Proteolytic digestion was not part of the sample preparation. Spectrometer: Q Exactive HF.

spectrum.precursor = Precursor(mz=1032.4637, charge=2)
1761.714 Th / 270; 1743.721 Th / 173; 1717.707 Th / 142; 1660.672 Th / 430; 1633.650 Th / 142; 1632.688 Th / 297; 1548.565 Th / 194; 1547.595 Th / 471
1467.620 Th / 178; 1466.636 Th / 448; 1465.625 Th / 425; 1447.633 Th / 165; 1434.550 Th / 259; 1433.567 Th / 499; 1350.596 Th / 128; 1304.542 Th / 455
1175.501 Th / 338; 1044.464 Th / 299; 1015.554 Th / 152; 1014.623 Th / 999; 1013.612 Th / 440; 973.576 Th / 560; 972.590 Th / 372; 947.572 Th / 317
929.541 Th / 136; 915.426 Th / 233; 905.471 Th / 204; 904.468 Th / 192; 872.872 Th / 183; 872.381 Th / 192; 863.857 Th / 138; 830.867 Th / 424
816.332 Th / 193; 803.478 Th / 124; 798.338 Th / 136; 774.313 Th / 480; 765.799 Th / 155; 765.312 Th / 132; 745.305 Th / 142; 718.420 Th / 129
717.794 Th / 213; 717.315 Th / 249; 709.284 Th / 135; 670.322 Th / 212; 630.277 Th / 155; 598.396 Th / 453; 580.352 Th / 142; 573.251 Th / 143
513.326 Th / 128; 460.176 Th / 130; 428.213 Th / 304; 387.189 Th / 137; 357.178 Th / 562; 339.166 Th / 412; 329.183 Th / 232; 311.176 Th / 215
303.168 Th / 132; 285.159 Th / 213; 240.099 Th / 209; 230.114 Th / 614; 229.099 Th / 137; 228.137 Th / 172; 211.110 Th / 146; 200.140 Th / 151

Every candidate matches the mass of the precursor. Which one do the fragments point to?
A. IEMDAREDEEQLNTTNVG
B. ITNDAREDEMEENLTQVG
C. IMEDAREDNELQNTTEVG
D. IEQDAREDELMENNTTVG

Option B, ITNDAREDEMEENLTQVG.

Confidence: 0.99
Fragment assignments:
285.159	y3-H2O
303.168	y3
311.176	b3-H2O
329.183	b3
339.166	internal-ENL-H2O
357.178	internal-ENL
387.189	y4-NH3
717.315	b12++
765.312	b13-H2O++
765.799	b13-NH3++
774.313	b13++
830.867	b14++
872.381	y8-NH3
872.872	b15-NH3++
915.426	b8
1044.464	b9
1175.501	b10
1304.542	b11
1433.567	b12
1434.550	b12 M+1
1547.595	b13
1660.672	b14
1717.707	y15-H2O
1743.721	b15-H2O
1761.714	b15